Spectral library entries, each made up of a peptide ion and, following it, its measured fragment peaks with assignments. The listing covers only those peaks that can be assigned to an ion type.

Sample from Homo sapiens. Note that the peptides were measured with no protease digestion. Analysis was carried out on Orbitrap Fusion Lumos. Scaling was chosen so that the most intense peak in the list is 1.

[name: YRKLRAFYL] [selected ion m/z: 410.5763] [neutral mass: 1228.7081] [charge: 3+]
# peak_mz	Rel. Int.	Ion
1070.624	1.00	a8
1098.619	0.22	b8
907.556	0.20	a7
935.557	0.18	b7
136.076	0.05	immonium Y
132.102	0.04	y1
788.487	0.03	b6
760.492	0.02	a6
918.532	0.02	b7-NH3
717.450	0.02	b5
END
Probability: 99%

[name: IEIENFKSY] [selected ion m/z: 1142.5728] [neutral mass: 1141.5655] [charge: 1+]
# peak_mz	Rel. Int.	Ion
243.133	1.00	b2
357.175	0.46	internal-IEN
397.207	0.37	y3
961.500	0.29	b8
391.160	0.28	internal-ENF
504.244	0.22	internal-IENF
485.258	0.20	b4
215.138	0.19	a2
658.322	0.16	y5
582.275	0.15	b5-NH3
544.275	0.14	y4
356.216	0.12	b3
120.081	0.11	immonium F
END
Probability: 99%